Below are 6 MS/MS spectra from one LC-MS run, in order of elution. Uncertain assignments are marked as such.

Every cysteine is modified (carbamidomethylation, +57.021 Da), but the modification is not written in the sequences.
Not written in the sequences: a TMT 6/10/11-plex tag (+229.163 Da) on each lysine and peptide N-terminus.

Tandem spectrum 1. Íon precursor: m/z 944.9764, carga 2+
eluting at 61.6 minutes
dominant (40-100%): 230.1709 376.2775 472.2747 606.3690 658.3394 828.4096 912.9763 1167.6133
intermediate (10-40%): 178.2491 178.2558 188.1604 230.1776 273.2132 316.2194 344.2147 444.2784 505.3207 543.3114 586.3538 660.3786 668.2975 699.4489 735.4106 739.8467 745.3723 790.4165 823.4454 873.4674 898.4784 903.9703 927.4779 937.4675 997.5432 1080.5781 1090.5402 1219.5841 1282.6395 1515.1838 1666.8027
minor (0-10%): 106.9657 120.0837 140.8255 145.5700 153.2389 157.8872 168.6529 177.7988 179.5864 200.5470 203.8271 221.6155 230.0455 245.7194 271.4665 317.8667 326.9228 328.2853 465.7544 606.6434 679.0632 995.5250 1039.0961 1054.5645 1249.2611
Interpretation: NQADSM[Oxidation]VYQ[Deamidated]TEK
Certainty: very high
Ions assigned:
230.1709 whole tag
316.2194 a1
344.2147 b1
376.2775 y1
444.2784 a2
472.2747 b2
505.3207 y2
543.3114 b3
606.3690 y3
658.3394 b4
735.4106 y4
745.3723 b5
828.4096 b6-64
898.4784 y5
912.9763 precursor-64(2+)
927.4779 b7-64
997.5432 y6
1080.5781 y7-64
1090.5402 b8-64
1167.6133 y8-64
1219.5841 b9-64
1282.6395 y9-64

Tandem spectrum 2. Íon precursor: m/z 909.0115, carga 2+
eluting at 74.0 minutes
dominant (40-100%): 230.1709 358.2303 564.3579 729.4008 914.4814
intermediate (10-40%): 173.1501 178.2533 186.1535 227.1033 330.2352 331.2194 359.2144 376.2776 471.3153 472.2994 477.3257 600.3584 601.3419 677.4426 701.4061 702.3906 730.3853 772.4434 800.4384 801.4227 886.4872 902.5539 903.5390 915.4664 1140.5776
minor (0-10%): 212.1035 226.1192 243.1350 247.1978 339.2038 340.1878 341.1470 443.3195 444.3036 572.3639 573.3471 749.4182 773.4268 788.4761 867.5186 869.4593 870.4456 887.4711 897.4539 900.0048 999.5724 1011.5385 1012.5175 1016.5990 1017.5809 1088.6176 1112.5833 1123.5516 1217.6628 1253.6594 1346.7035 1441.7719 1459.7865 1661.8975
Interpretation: QLEEAN[Deamidated]PQLSTK
Certainty: low
Also possible: QLEEANPQ[Deamidated]LSTK [low]
The doubt is over which residue is modified.
Ions assigned (first sequence):
226.1192 int. PQ
230.1709 whole tag
243.1350 int. LE
330.2352 a1
339.2038 int. PQL
341.1470 int. N[Deamidated]PQ
358.2303 b1
376.2776 y1
443.3195 a2
471.3153 b2
477.3257 y2
564.3579 y3
572.3639 a3
600.3584 b3
677.4426 y4
701.4061 a4
729.4008 b4
772.4434 a5
788.4761 y5-17
800.4384 b5
887.4711 a6
897.4539 b6-18
900.0048 precursor-18(2+)
902.5539 y6
915.4664 b6
999.5724 y7-18
1012.5175 b7
1017.5809 y7
1088.6176 y8
1112.5833 a8
1123.5516 b8-17
1140.5776 b8
1217.6628 y9
1253.6594 b9
1346.7035 y10
1441.7719 y11-18
1459.7865 y11

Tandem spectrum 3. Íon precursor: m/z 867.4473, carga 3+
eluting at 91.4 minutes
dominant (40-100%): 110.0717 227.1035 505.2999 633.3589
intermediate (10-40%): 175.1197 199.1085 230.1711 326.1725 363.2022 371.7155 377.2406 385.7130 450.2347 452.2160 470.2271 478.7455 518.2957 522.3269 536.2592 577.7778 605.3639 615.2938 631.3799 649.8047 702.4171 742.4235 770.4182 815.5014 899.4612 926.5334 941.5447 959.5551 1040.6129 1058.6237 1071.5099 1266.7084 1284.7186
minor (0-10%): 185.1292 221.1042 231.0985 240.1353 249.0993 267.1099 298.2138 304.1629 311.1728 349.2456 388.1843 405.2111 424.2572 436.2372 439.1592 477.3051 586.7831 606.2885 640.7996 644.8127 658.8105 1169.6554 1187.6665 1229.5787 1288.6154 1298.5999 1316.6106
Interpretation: no confident match

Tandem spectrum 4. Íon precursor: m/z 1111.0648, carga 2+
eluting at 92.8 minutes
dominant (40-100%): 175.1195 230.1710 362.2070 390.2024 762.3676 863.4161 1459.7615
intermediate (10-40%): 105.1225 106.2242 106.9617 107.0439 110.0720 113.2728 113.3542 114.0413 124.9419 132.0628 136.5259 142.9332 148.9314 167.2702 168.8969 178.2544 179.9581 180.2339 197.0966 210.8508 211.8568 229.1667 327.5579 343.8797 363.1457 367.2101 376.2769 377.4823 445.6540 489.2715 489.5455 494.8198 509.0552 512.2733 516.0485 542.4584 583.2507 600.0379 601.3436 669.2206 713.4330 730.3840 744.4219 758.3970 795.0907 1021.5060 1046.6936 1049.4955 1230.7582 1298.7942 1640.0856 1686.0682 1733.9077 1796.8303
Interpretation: CVTGDTWVLTEEGAAQVR
Certainty: high
Ions assigned:
175.1195 y1
230.1710 whole tag
362.2070 a1
390.2024 b1
489.2715 b2
601.3436 y6
730.3840 y7
762.3676 b5
863.4161 b6
1021.5060 a7
1049.4955 b7
1459.7615 y13

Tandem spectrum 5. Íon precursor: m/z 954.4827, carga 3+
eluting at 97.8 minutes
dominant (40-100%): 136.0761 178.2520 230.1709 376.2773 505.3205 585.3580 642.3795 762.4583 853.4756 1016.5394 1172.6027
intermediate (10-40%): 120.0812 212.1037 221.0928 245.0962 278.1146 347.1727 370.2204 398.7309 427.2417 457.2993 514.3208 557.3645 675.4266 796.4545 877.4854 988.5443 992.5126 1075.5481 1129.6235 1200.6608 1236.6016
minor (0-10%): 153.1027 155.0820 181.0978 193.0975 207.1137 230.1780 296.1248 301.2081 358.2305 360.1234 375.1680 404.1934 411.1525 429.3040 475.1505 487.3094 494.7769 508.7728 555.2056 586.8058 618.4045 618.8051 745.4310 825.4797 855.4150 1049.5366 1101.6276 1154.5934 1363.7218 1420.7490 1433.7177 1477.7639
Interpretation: AGVGAGPGGYIAYGGFPM[Oxidation]DDSGIEK with an M+1 precursor
Certainty: high
Also possible: AGVGAGPGGYIAYGGFP[Oxidation]MDDSGIEK with an M+1 precursor [very low]
The doubt is over which residue is modified.
Ions assigned (first sequence):
120.0812 imm(F)
136.0761 imm(Y)
155.0820 int. GP
193.0975 int. GY-28
212.1037 int. GPG
221.0928 int. GY
230.1709 whole tag
245.0962 int. PM[Oxidation]
278.1146 int. GGY
301.2081 b1
358.2305 b2
360.1234 int. PM[Oxidation]D
375.1680 int. PGGY
376.2773 y1
429.3040 a3
457.2993 b3
475.1505 int. PM[Oxidation]DD
487.3094 y2-18
505.3205 y2
514.3208 b4
557.3645 a5
585.3580 b5
586.8058 y9-64(2+)
618.4045 y3
618.8051 y9(2+)
642.3795 b6
675.4266 y4
745.4310 y5-17
762.4583 y5
796.4545 b8
825.4797 a9
853.4756 b9
877.4854 y6
988.5443 a10
992.5126 y7
1016.5394 b10
1075.5481 y8-64
1101.6276 a11
1129.6235 b11
1172.6027 y9-64
1200.6608 b12
1236.6016 y9
1363.7218 b13
1420.7490 b14
1433.7177 y12-64
1477.7639 b15

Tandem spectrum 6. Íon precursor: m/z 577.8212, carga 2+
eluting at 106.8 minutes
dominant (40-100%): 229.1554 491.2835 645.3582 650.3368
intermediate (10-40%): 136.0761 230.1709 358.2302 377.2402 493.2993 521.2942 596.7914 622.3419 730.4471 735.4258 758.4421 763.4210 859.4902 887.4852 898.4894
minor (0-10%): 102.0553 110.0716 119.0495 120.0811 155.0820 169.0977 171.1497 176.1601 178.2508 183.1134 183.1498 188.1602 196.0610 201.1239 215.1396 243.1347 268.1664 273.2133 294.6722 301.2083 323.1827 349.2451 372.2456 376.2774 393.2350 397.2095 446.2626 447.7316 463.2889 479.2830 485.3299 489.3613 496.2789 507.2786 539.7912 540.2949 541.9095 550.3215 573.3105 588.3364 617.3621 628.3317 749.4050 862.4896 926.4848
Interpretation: AGYELYPL
Certainty: very high
Ions assigned:
102.0553 imm(E)
136.0761 imm(Y)
229.1554 y2
230.1709 whole tag
273.2133 a1
301.2083 b1
358.2302 b2
493.2993 a3
521.2942 b3
622.3419 a4
650.3368 b4
735.4258 a5
763.4210 b5
898.4894 a6
926.4848 b6

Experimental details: The analysed material came from Desulfitobacterium hafniense DCB-2. Desulfitobacterium hafniense strain DCB-2 was grown in six conditions (pyruvate fermentation and five respiratory combinations of electron donors: pyruvate, lactate, H2; and acceptors: fumarate, the organohalide 3-chloro-4-hydroxyphenylacetate) to identify proteins linked to each energy metabolism. Triplicate cultures (18 samples) were split over two TMT10plex sets with a pooled bridge channel, each set fractionated into 12 OFF-Gel fractions. The sample: strain: DCB-2; material: cells; extract: OFF-Gel peptide fraction; fraction: 01. Digest: trypsin. MS2 spectra: HCD, acquired on Orbitrap Fusion Lumos.